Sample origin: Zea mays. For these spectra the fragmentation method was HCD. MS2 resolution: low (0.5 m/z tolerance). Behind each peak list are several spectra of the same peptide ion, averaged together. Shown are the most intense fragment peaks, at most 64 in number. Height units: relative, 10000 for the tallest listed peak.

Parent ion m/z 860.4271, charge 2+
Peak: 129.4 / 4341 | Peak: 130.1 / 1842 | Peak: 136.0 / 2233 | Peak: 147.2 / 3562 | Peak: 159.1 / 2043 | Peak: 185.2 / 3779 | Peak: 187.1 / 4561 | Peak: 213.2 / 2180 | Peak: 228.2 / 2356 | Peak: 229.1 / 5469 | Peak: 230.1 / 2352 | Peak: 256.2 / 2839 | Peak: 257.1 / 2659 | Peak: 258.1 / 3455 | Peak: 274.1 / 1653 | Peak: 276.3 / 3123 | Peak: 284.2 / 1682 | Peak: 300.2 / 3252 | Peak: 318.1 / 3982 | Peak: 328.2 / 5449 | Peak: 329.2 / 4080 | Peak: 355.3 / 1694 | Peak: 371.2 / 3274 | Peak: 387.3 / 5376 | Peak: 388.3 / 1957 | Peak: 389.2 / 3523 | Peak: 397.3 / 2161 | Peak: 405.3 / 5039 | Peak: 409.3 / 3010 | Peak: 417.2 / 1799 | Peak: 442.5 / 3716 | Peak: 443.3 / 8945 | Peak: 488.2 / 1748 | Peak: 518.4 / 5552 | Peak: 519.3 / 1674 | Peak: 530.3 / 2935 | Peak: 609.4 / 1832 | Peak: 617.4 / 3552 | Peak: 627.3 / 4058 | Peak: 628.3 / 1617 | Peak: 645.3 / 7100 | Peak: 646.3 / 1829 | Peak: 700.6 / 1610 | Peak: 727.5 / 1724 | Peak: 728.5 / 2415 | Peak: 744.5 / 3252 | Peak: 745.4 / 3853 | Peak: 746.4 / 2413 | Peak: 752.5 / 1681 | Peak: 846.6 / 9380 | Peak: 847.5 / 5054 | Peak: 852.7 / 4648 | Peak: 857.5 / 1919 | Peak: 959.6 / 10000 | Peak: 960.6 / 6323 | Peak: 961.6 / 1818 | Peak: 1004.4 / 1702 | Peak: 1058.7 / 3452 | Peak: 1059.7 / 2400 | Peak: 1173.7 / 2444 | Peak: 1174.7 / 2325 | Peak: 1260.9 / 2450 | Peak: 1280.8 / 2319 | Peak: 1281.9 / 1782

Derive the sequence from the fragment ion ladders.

The precursor sits at m/z 860.4271 with charge 2+, so the neutral mass is 1718.840 Da.

The y-ion series, read from the C-terminus, with a start of 19.018 (water plus a proton):
y1 147.2: +128.2 = K/Q
y2 276.3: +129.1 = E
y3 405.3: +129.0 = E
y4 518.4: +113.1 = L/I
y5 617.4: +99.0 = V
y6 745.4: +128.0 = K/Q
y7 846.6: +101.2 = T
y8 959.6: +113.0 = L/I
y9 1058.7: +99.1 = V
y10 1173.7: +115.0 = D
Spacing between the final y ion and MH+: 546.1 = residues not identified by this step

Reading, N- to C-terminus: (546.1 Da)DVLT(K/Q)VLEE(K/Q) (unresolved stretches are given as masses). Each L may be isoleucine.

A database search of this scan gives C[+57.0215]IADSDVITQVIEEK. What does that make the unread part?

546.1: C[+57.0215]IADS, 546.211 by calculation
Whole peptide: calculated 1718.840 Da, measured 1718.840.

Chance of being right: 0.98
Interpreted peaks: y1 = 147.2; b2-H2O = 256.2; b2 = 274.1; y2 = 276.3; y3 = 405.3; y4 = 518.4; b5-NH3 or y9(2+) = 530.3; y5 = 617.4; y6-H2O = 727.5; y6-NH3 = 728.5; y6 = 745.4; y6 isotope = 746.4; y7 = 846.6; y7 isotope = 847.5; y8 = 959.6; y8 isotope = 960.6; y9 = 1058.7; y9 isotope = 1059.7; y10 = 1173.7